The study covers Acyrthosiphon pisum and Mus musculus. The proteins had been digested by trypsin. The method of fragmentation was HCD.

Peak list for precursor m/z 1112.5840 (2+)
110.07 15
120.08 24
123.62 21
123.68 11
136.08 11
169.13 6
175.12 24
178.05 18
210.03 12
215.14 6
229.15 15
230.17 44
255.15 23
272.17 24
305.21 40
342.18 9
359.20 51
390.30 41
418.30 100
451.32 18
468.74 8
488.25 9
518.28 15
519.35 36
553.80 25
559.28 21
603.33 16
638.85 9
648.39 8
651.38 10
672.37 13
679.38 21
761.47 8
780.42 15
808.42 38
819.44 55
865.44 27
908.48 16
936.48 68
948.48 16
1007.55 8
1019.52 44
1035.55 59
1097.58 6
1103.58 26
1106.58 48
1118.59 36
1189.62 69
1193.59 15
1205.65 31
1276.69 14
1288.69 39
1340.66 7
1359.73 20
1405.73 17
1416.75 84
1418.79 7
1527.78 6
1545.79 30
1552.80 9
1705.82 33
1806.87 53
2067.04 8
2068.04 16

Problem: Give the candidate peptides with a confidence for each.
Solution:
1) [TMTpro]-LTC[Carbamidomethyl]EGAVAVAEFIAESPR - 99%

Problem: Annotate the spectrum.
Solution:
* 418.30 = b1
* 1416.75 = y14
* 1189.62 = y11
* 936.48 = b6
* 1035.55 = b7
* 819.44 = y7
* 1806.87 = y17
* 359.20 = y3
* 1106.58 = b8
* 1019.52 = y9
* 390.30 = a1
* 305.21 = tag ion
* 1288.69 = y12
* 808.42 = b4
* 519.35 = b2
* 1118.59 = y10
* 1705.82 = y16
* 1205.65 = b9
* 1545.79 = y15
* 865.44 = b5
* 1103.58 = p-H2O(2+)
* 120.08 = Imm-F
* 175.12 = y1
* 272.17 = y2
* 255.15 = y2-NH3
* 559.28 = y5
* 679.38 = b3
* 1359.73 = y13
* 1405.73 = b11
* 948.48 = y8
* 908.48 = a6
* 780.42 = a4
* 1276.69 = b10
* 672.37 = y6
* 651.38 = a3
* 342.18 = y3-NH3
* 1552.80 = b12
* 488.25 = y4
* 1007.55 = a7
* 1527.78 = y15-H2O

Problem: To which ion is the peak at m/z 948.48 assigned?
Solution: The ion at m/z 948.48 is y8, corresponding to the last 8 residues (EFIAESPR), charge 1+.

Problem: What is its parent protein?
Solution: Protein phosphatase 1 regulatory subunit 37 (Ppp1r37, Q8BKR5, Mus musculus), residues 379 to 396.